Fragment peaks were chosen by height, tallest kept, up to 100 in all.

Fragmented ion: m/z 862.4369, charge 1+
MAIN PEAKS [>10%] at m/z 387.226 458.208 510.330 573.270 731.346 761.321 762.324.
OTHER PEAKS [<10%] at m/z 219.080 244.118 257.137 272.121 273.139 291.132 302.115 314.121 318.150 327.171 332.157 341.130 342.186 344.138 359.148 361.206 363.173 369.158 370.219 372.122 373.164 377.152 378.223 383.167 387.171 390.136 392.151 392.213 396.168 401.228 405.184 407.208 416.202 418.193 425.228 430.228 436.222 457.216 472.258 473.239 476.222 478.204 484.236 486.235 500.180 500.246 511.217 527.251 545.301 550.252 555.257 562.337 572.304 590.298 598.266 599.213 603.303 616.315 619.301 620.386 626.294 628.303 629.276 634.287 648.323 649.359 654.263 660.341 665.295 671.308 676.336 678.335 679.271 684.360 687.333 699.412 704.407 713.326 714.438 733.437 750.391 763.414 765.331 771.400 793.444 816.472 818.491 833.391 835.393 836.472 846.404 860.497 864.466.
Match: SVMSAPASL
Conf.: secure
Modifications: none
Chemical formula: C36H63N9O13S
Calculated mass: 861.4266 Da
Mass error: +3.5 ppm
Bond coverage: 6 of 8
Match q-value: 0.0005
Residues whose order the peaks leave open: S1-V2, A7-S8
Fragment ions:
ion	m/z
y4	387.226
y6	545.301
y7	676.336
b3	318.150
b4	405.184
b5	476.222
b6	573.270
b8	731.346
b4-H2O	387.171
b5-H2O	458.208
b6-H2O	555.257
b7-H2O	626.294
b8-H2O	713.326
int. SAPA	327.171

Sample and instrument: The sample originates from Homo sapiens. Sample details: material: pancreatic islets; clinical group: non-diabetic donor; treatment: none (untreated); extract: HLA class I-bound peptides (W6/32 immunoprecipitation). Protease digestion: not performed. Source instrument: timsTOF SCP.